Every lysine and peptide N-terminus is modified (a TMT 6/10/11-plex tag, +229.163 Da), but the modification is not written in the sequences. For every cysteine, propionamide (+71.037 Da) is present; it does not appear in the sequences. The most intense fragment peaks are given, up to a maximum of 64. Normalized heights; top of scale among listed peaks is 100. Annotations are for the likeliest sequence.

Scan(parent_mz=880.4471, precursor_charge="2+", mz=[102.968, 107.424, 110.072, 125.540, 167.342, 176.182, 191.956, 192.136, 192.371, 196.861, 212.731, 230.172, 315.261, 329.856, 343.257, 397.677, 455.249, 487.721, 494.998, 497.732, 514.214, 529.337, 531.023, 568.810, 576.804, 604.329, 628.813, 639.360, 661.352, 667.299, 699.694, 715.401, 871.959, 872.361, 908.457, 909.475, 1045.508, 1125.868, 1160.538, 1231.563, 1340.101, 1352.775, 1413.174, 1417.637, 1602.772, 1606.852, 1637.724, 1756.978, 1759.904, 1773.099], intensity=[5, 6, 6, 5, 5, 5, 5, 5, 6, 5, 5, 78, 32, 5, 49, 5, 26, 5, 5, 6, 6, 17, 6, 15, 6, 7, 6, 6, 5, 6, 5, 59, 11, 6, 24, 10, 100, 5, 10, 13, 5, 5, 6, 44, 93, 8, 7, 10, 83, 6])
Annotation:
m/z 908.457: y8
m/z 1045.508: y9 +H
m/z 1160.538: y10 +D
m/z 1231.563: y11 +A
m/z 1417.637: y12 +W
m/z 343.257: b1 +L
m/z 529.337: b2 +W
m/z 715.401: b4 +AD
m/z 909.475: b6 +HG
m/z 455.249: b6++
m/z 568.810: b8++ +VQ
m/z 604.329: b9++ +A
m/z 315.261: a1
m/z 1759.904: p
m/z 110.072: immonium H
m/z 230.172: cleaved tag
Rank 1: LWADHGVQACFGR
Reliability: 0.99
Formula: C76[13C]4H119N22[15N]O20S
Theoretical neutral mass: 1758.8827 Da
Precursor error: -1.7 ppm
Bond coverage: 8 of 12

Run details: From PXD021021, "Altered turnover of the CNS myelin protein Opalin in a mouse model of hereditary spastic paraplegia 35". Sample: Mus musculus. Experimental condition: material: brain myelin; mixed conditions: wild type and FA2H knockout at 6, 13 and 17 months. Digestion: trypsin. Spectra from LTQ Orbitrap Velos. Fragment m/z values are singly charged equivalents where a charge could be assigned, and as recorded otherwise.